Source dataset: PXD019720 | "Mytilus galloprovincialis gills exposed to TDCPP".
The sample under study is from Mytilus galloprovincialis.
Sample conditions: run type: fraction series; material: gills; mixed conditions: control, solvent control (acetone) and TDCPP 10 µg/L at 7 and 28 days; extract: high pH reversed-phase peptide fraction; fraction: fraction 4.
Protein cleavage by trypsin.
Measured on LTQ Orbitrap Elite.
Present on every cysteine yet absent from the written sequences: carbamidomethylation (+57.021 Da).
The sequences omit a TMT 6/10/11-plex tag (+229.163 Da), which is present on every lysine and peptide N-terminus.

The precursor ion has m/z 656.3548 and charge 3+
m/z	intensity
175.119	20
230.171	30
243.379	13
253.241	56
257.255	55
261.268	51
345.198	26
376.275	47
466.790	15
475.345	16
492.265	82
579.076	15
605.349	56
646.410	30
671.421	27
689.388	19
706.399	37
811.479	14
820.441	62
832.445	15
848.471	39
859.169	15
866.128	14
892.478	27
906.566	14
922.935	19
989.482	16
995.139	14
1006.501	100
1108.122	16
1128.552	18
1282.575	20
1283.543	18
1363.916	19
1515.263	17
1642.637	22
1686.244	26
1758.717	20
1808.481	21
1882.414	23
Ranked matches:
* DFLTNADIDSGNVK [very strong, 99%]
Formula: C80[13C]8H141N19[15N]2O29
Calculated mass: 1966.0413 Da
Share of listed intensity explained: 47%
Bond coverage: 10 of 13
Taxon: Mytilus galloprovincialis
Stretches of unproven order: A6-D7, D9-S10, G11-N12
Peak identities: 376.28 y1 +K; 475.35 y2 +V; 646.41 y4 +GN; 848.47 y6 +DS; 345.20 b1 +D; 492.27 b2 +F; 605.35 b3 +L; 706.40 b4 +T; 820.44 b5 +N; 1006.50 b7 +AD; 989.48 b7-NH3; 230.17 intact tag